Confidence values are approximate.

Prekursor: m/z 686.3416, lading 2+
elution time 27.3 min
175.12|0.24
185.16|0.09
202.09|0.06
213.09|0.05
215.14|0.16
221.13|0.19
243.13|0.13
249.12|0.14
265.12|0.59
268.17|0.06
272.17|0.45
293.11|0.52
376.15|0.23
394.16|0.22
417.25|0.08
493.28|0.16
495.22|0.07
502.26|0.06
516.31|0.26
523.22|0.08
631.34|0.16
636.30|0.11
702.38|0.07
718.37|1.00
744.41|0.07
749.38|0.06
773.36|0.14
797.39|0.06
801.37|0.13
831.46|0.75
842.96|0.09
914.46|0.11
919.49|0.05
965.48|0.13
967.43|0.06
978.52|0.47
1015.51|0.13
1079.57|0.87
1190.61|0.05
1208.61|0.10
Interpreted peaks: y1 175.12; y3 417.25; y4 516.31; y5 631.34; y6 718.37; y7 831.46; y8 978.52; y9 1079.57; y10 1208.61; b2 293.11; b3 394.16; y10-H2O 1190.61; b3-H2O 376.15; b4-H2O 523.22; a2 265.12; LQ(+0.98)-CO internal 215.14; TF-CO internal 221.13; LQ(+0.98) internal 243.13; TF internal 249.12
Sequences that fit: {"YETFISDVLQ(+0.98)R": "confident, 99%"}
Monoisotopic mass: 1370.6718 Da | Error: -2.3 ppm | Backbone bonds with an ion: 9 of 10 | Source protein: Protein UXT (UXT, Q9UBK9) | Protein positions: 20-30 | Protein's organism: Homo sapiens | Measured neutral mass: 1370.669 Da

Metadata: Taxon: Homo sapiens. A COFRADIC protocol is applied to enrich ubiquitinated peptides from a native human Jurkat cell lysate and map endogenous ubiquitination sites without tagged ubiquitin or remnant antibodies. A single lysate was processed and its COFRADIC fractions were analysed separately by LC-MS/MS. The enzyme used for digestion was trypsin. Fragmentation technique: HCD.